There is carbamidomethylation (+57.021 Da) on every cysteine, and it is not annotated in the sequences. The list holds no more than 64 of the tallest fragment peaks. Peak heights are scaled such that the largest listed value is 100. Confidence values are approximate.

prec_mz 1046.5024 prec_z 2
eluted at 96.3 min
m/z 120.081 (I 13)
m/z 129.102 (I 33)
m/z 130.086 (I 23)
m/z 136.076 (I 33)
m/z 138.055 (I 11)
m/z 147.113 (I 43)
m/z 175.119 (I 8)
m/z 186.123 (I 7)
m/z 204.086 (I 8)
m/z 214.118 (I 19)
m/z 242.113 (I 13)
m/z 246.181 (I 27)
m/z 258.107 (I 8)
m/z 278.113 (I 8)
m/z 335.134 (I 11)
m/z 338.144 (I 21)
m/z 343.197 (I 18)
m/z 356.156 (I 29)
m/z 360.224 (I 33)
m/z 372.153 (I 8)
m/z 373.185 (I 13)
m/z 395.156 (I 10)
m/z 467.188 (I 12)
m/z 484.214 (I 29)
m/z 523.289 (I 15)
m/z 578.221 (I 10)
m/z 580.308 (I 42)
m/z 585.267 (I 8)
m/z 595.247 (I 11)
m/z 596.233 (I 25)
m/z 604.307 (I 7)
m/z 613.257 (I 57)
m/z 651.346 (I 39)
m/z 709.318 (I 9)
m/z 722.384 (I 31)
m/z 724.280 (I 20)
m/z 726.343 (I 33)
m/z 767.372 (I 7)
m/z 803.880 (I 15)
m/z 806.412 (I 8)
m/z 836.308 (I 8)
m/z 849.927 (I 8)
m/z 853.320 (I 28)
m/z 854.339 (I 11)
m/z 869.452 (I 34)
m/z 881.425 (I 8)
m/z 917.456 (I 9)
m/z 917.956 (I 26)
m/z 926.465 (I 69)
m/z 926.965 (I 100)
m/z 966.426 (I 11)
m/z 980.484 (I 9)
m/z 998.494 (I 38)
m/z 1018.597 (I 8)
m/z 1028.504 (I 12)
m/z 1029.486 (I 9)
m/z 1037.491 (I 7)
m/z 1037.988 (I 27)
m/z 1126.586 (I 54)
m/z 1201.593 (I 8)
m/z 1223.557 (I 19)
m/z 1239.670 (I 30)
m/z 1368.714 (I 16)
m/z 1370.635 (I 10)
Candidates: {"[Gln->pyro-Glu]-QEPGSNQEIKEFAAGYNVK": "high"}
Modified residues: cyclisation to pyroglutamate on the N-terminus | Formula: C92H138N24O32 | Error: -0.3 ppm | Bonds covered: 15 of 18 | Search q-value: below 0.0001 | Measured neutral mass: 2090.990 Da | Order not shown by the fragments: Q1-E2, P3-G4, S5-N6
Fragment assignments:
m/z 120.081 (I 13) "F immonium"
m/z 129.102 (I 33) "y_1-H2O"
m/z 130.086 (I 23) "y_1-NH3"
m/z 136.076 (I 33) "Y immonium"
m/z 138.055 (I 11) "n/a"
m/z 147.113 (I 43) "y_1"
m/z 175.119 (I 8) "n/a"
m/z 186.123 (I 7) "int(NV-CO)"
m/z 204.086 (I 8) "n/a"
m/z 214.118 (I 19) "int(NV)"
m/z 242.113 (I 13) "int(PGS)"
m/z 246.181 (I 27) "y_2"
m/z 258.107 (I 8) "int(QE)"
m/z 278.113 (I 8) "int(YN)"
m/z 335.134 (I 11) "int(GYN)"
m/z 338.144 (I 21) "n/a"
m/z 343.197 (I 18) "y_3-NH3"
m/z 356.156 (I 29) "int(PGSN)"
m/z 360.224 (I 33) "y_3"
m/z 372.153 (I 8) "int(NQE)"
m/z 373.185 (I 13) "n/a"
m/z 395.156 (I 10) "b_4"
m/z 467.188 (I 12) "n/a"
m/z 484.214 (I 29) "int(PGSNQ)"
m/z 523.289 (I 15) "y_4"
m/z 578.221 (I 10) "b_6-H2O"
m/z 580.308 (I 42) "y_5"
m/z 585.267 (I 8) "n/a"
m/z 595.247 (I 11) "n/a"
m/z 596.233 (I 25) "b_6"
m/z 604.307 (I 7) "n/a"
m/z 613.257 (I 57) "int(PGSNQE)"
m/z 651.346 (I 39) "y_6"
m/z 709.318 (I 9) "n/a"
m/z 722.384 (I 31) "y_7"
m/z 724.280 (I 20) "n/a"
m/z 726.343 (I 33) "n/a"
m/z 767.372 (I 7) "n/a"
m/z 803.880 (I 15) "n/a"
m/z 806.412 (I 8) "n/a"
m/z 836.308 (I 8) "b_8-NH3"
m/z 849.927 (I 8) "n/a"
m/z 853.320 (I 28) "n/a"
m/z 854.339 (I 11) "n/a"
m/z 869.452 (I 34) "y_8"
m/z 881.425 (I 8) "n/a"
m/z 917.456 (I 9) "y_17-H2O++"
m/z 917.956 (I 26) "y_17-NH3++"
m/z 926.465 (I 69) "y_17++"
m/z 926.965 (I 100) "y_17++ iso1"
m/z 966.426 (I 11) "n/a"
m/z 980.484 (I 9) "y_9-H2O"
m/z 998.494 (I 38) "y_9"
m/z 1018.597 (I 8) "n/a"
m/z 1028.504 (I 12) "n/a"
m/z 1029.486 (I 9) "n/a"
m/z 1037.491 (I 7) "p-H2O++"
m/z 1037.988 (I 27) "p-NH3++"
m/z 1126.586 (I 54) "y_10"
m/z 1201.593 (I 8) "n/a"
m/z 1223.557 (I 19) "b_11"
m/z 1239.670 (I 30) "y_11"
m/z 1368.714 (I 16) "y_12"
m/z 1370.635 (I 10) "n/a"

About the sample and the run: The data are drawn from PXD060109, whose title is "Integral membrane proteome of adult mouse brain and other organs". The specimen is from Mus musculus. Experimental condition: genotype: wild type; material: skeletal muscle; extract: integral membrane fraction (carbonate-extracted); time: adult. Protease used: trypsin.